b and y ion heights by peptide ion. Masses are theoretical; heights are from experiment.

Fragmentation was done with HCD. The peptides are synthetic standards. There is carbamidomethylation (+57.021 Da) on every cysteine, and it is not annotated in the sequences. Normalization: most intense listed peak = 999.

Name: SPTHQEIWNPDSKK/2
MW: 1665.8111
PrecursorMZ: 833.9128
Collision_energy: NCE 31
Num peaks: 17
147.113 400 y1
362.240 500 y3
423.199 430 b4
574.320 969 y5
680.300 300 b6
688.362 559 y6
691.347 999 y11++
741.870 539 y12++
790.397 320 y13++
793.384 619 b7
874.442 310 y7
979.463 460 b8
987.526 380 y8
1093.506 559 b9
1116.568 609 y9
1244.627 569 y10
1482.734 340 y12

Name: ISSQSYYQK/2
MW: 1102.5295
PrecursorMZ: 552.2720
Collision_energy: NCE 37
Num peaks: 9
147.113 420 y1
201.123 559 b2
275.171 529 y2
438.235 929 y3
601.298 350 y4
688.330 869 y5
816.389 150 y6
903.421 639 y7
990.453 999 y8

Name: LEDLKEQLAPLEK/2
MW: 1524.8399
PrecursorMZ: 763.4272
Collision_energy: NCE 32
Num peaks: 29
147.113 170 y1
243.134 210 b2
276.155 250 y2
358.161 689 b3
389.239 80 y3
471.245 100 b4
485.266 20 b8++
486.292 999 y4
520.785 30 b9++
528.308 140 y9++
557.329 290 y5
569.311 30 b10++
584.850 140 y10++
599.340 40 b5
642.364 150 y11++
670.413 140 y6
706.885 70 y12++
728.383 100 b6
798.472 160 y7
856.441 90 b7
927.515 400 y8
969.525 80 b8
1040.562 200 b9
1055.609 190 y9
1137.615 30 b10
1168.694 40 y10
1250.699 30 b11
1283.721 80 y11
1379.742 20 b12

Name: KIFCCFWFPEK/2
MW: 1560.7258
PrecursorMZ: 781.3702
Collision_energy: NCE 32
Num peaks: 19
147.113 210 y1
242.186 90 b2
276.155 120 y2
373.208 999 y3
389.255 50 b3
520.277 300 y4
521.736 10 b7++
549.285 20 b4
706.356 80 y5
709.316 30 b5
853.424 70 y6
856.384 100 b6
1013.455 80 y7
1042.464 150 b7
1173.486 140 y8
1189.532 210 b8
1320.554 310 y9
1415.628 20 b10
1433.638 80 y10